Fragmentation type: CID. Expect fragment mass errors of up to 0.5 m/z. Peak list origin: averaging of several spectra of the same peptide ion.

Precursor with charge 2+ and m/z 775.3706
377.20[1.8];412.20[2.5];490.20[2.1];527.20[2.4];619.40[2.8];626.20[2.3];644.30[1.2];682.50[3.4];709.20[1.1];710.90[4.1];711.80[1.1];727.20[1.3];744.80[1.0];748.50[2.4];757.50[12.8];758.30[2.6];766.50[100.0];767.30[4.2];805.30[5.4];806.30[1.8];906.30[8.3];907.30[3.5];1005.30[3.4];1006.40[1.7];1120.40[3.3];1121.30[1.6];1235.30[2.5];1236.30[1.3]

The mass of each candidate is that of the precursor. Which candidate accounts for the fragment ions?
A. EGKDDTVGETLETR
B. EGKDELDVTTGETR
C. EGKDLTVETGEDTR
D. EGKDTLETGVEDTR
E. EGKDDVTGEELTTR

The peptide is EGKDDVTGEELTTR (E). Per candidate, the matched b and y ions number 8 for A, 4 for B, 6 for C, 7 for D and 12 for E.

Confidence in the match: 0.99
Annotation: p-H2O 2+ 766.50, y8 906.30, y7 805.30, y13 2+ 710.90, y8 isotope 907.30, y12 2+ 682.50, y9 1005.30, y10 1120.40, y5 619.40, y11 1235.30, b4-H2O 412.20, b5-H2O 527.20, y6 748.50, b6-H2O 626.20, y4 490.20, y3 377.20, y7 isotope 806.30, y9 isotope 1006.40, y10 isotope 1121.30, y11 isotope 1236.30, b7-H2O 727.20